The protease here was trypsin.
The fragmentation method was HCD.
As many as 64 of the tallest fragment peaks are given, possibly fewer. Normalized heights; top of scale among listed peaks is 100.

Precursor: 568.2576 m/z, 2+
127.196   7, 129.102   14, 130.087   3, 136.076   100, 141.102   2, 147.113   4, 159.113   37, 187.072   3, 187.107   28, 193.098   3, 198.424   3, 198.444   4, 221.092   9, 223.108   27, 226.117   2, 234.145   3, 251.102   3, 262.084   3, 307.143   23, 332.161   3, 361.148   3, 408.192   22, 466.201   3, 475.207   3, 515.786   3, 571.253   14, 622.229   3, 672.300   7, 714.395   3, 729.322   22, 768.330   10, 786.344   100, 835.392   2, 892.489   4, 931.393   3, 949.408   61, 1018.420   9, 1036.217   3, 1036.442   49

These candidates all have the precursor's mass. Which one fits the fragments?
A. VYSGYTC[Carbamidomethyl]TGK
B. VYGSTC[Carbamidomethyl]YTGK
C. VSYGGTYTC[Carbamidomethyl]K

Answer: C
Matches among the b and y ions: 4 for A, 3 for B and 11 for C.

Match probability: 99%
Interpreted peaks: 129.102 y1-18 | 130.087 y1-17 | 136.076 immonium Y | 147.113 y1 | 159.113 a2 | 187.107 b2 | 193.098 YG-28 internal | 221.092 YG internal | 223.108 SY-28 internal | 251.102 SY internal | 262.084 TC[Carbamidomethyl] internal | 307.143 y2 | 332.161 b3-18 | 408.192 y3 | 466.201 y8-18^2 | 475.207 y8^2 | 571.253 y4 | 672.300 y5 | 729.322 y6 | 768.330 y7-18 | 786.344 y7 | 931.393 y8-18 | 949.408 y8 | 1018.420 y9-18 | 1036.442 y9